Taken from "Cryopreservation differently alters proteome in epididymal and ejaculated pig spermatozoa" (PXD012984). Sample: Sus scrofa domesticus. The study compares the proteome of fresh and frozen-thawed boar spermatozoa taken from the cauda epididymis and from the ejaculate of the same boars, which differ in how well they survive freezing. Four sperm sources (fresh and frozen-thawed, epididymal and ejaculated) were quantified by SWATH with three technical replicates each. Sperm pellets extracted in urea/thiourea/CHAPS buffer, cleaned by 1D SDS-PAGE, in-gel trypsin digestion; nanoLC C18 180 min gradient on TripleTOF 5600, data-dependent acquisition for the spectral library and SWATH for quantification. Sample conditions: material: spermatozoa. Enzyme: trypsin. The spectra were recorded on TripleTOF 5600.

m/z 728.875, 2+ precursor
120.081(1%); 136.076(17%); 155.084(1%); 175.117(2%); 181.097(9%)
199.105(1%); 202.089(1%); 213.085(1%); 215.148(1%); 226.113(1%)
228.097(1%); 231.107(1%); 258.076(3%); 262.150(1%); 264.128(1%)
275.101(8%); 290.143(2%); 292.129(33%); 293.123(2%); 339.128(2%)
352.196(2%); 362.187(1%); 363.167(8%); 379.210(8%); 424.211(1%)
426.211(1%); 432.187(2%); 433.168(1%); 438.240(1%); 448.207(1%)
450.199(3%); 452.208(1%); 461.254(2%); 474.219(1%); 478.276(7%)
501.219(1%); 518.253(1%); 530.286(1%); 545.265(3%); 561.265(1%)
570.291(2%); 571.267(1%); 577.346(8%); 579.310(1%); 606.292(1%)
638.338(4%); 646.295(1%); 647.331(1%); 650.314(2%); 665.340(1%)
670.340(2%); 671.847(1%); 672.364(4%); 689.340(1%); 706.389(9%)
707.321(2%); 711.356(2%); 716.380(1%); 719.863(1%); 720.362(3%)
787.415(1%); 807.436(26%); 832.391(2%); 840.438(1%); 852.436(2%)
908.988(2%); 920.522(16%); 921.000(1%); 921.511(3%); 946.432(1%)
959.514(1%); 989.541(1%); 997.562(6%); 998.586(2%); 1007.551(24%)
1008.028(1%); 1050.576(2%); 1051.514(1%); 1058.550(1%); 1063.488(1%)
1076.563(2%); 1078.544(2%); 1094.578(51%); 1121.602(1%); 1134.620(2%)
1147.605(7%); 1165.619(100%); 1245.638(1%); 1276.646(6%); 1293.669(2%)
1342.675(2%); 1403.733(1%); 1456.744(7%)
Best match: YQASSLTEVVGFR [very high]
Calculated monoisotopic mass: 1455.7358 Da
Intensity explained: 78%
Bond coverage: 11 of 12
What each peak is: 120.081 imm F, 136.076 imm Y, 175.117 y1, 275.101 b2-17, 292.129 b2, 362.187 y3-17, 363.167 b3, 379.210 y3, 432.187 b4-18, 433.168 b4-17, 450.199 b4, 461.254 y4-17, 478.276 y4, 577.346 y5, 638.338 y12-18^2, 650.314 b6, 706.389 y6, 719.863 prec-18^2, 720.362 prec-17^2, 807.436 y7, 920.522 y8, 989.541 y9-18, 1007.551 y9, 1076.563 y10-18, 1078.544 b10, 1094.578 y10, 1147.605 y11-18, 1165.619 y11, 1276.646 y12-17, 1293.669 y12, 1456.744 prec